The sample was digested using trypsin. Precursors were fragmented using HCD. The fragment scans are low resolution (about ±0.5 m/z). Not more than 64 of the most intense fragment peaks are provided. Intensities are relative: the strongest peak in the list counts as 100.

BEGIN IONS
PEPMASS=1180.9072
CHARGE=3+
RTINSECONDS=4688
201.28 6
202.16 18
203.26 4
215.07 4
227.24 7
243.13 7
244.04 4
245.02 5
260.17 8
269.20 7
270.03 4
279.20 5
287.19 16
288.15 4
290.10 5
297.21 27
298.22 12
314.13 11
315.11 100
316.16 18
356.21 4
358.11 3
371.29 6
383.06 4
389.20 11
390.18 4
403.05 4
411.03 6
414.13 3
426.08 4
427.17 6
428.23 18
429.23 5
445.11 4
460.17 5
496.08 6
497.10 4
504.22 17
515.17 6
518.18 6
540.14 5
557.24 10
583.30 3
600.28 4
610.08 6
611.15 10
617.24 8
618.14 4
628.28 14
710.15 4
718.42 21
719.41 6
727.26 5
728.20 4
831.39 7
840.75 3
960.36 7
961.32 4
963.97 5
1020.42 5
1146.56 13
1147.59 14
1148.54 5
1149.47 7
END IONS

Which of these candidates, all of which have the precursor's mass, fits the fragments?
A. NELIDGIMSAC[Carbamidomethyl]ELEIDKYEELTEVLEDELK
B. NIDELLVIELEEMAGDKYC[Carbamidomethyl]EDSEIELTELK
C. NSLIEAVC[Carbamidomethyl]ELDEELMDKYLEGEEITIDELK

C = NSLIEAVC[Carbamidomethyl]ELDEELMDKYLEGEEITIDELK. Per candidate, the matched b and y ions number 4 for A, 2 for B and 18 for C.

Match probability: 0.99
Explained peaks: y2 +LK at 260.17, y3 +E at 389.20, y4 +D at 504.22, y5 +I at 617.24, y6 +T at 718.42, y7 +I at 831.39, y10 +GEE at 1146.56, b2 +NS at 202.16, b3 +L at 315.11, b4 +I at 428.23, b5 +E at 557.24, b6 +A at 628.28, b7 +V at 727.26, y2-NH3 at 243.13, b3-H2O at 297.21, a3 at 287.19, y3 isotope at 390.18, b4 isotope at 429.23, y5 isotope at 618.14, y6 isotope at 719.41